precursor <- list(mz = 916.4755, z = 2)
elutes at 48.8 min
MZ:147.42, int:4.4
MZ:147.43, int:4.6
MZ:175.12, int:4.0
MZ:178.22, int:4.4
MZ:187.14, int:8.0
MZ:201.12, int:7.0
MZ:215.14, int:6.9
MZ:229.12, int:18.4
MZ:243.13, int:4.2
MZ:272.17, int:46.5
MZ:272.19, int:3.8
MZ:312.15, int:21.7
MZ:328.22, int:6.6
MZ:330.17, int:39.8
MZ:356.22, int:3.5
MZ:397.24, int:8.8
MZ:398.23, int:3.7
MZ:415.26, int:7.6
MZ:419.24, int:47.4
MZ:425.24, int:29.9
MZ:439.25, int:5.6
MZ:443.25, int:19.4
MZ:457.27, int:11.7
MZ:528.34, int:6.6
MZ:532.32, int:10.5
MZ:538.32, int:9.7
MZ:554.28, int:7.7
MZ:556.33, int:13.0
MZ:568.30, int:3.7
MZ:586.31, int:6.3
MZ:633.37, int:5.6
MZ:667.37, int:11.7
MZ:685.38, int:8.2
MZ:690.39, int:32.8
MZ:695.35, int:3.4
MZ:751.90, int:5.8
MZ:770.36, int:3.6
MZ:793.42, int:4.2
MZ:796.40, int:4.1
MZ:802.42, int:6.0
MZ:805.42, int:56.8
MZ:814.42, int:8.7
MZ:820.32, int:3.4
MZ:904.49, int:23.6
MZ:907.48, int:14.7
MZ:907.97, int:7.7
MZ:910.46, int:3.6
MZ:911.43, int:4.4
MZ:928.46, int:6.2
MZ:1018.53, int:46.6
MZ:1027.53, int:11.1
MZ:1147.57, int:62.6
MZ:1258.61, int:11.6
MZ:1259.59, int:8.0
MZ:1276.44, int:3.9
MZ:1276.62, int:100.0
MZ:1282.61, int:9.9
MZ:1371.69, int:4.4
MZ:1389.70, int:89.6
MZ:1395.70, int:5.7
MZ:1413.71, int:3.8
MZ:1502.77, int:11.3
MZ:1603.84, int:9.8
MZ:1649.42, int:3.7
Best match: VETILEENVDGTIFPR
Match probability: 0.99
Modified residues: none
Monoisotopic mass: 1830.9363 Da
Precursor error: +0.1 ppm
Explained intensity: 92%
Cleavages seen: 14 of 15
Explained peaks: y11 = 1276.62; y12 = 1389.70; y10 = 1147.57; y7 = 805.42; y3 = 419.24; y9 = 1018.53; y2 = 272.17; b3 = 330.17; y6 = 690.39; b4-H2O = 425.24; y8 = 904.49; b3-H2O = 312.15; b4 = 443.25; b2 = 229.12; parent-H2O++ = 907.48; b5 = 556.33; b6-H2O = 667.37; ETIL internal = 457.27; y11-H2O = 1258.61; b9 = 1027.53; y4 = 532.32; b12-H2O = 1282.61; y14 = 1603.84; b5-H2O = 538.32; b7 = 814.42; b6 = 685.38; TI-CO internal = 187.14; y11-NH3 = 1259.59; parent-NH3++ = 907.97; a4 = 415.26; a2 = 201.12; TI internal = 215.14; a5 = 528.34; TIL internal = 328.22; b8 = 928.46; y14++ = 802.42; y13++ = 751.90; b13-H2O = 1395.70; y5 = 633.37; b8-NH3 = 911.43; y12-H2O = 1371.69; y14-H2O++ = 793.42; LE internal = 243.13; b7-H2O = 796.40; y1 = 175.12; b13 = 1413.71; b8-H2O = 910.46; ILE internal = 356.22; y12++ = 695.35

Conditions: Fragmentation was carried out by HCD. The sample consists of synthetic peptides.